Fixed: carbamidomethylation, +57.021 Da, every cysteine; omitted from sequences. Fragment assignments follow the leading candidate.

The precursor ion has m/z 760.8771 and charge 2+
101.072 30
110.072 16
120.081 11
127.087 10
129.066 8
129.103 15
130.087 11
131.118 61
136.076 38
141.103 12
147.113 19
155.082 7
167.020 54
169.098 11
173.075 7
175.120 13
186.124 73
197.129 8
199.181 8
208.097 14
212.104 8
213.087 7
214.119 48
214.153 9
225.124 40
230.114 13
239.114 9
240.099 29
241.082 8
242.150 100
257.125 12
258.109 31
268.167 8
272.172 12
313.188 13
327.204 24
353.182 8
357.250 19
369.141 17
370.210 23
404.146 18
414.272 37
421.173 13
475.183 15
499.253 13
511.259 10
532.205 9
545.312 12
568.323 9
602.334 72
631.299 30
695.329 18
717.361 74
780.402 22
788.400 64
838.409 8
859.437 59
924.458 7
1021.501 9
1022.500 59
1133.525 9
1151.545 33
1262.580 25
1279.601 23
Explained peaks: 242.150 b2 | 717.361 y7 | 602.334 y6 | 788.400 y8 | 859.437 y9 | 1022.500 y10 | 225.124 b2-17 | 136.076 imm(Y) | 414.272 y4 | 1151.545 y11 | 258.109 internal-QE | 631.299 y12-18^2 | 101.072 imm(Q) | 240.099 internal-QE-18 | 1262.580 y12-17 | 370.210 b3 | 1279.601 y12 | 147.113 y1 | 357.250 y3 | 695.329 y13-18^2 | 129.103 y1-18 | 499.253 b4 | 421.173 internal-QEY | 230.114 internal-QE-28 | 257.125 internal-QQ | 545.312 y5 | 130.087 y1-17 | 127.087 internal-GP-28 | 1133.525 y11-18 | 214.153 a2 | 353.182 b3-17 | 268.167 internal-GPL | 155.082 internal-GP
Ranking:
- LQQEYAAN[Deamidated]GMGPLK - 0.99
Molecular formula: C66H105N17O22S
Theoretical neutral mass: 1519.7341 Da
Precursor mass error: +3.7 ppm
Species: Homo sapiens
Measured neutral mass: 1519.740 Da

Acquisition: The sample derives from Homo sapiens. Sample details: method: Q Exactive, LC-MS/MS. The proteins were cleaved with trypsin. The data were collected using HCD fragmentation.